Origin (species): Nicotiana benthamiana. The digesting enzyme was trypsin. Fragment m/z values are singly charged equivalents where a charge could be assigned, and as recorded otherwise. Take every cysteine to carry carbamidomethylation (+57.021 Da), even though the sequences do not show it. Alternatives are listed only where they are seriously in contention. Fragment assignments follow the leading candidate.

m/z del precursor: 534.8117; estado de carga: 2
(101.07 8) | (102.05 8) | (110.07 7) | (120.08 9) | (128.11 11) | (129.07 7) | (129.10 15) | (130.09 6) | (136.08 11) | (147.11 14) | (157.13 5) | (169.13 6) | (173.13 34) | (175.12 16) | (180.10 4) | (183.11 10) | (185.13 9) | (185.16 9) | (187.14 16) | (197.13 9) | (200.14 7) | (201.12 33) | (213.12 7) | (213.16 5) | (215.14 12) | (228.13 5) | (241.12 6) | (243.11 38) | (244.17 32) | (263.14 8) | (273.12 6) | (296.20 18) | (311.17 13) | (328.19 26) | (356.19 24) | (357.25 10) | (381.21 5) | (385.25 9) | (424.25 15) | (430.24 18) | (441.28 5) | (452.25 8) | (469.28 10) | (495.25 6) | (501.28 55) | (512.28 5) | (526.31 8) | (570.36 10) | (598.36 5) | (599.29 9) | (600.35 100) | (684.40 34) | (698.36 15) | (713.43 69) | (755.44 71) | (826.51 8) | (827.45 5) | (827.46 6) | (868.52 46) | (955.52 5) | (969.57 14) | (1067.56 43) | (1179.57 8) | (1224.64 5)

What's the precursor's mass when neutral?
Taking the proton mass 1.00728 off the m/z and then multiplying by 2 gives 1067.609 Da.

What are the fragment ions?
101.07 -> a2, 129.07 -> b2, 175.12 -> y1, 243.11 -> b3, 356.19 -> b4, 430.24 -> y4, 441.28 -> a5, 452.25 -> b5-NH3, 469.28 -> b5, 501.28 -> y5, 600.35 -> y6, 713.43 -> y7, 826.51 -> y8

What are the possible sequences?
* GANLLVATPGR (confidence 0.99)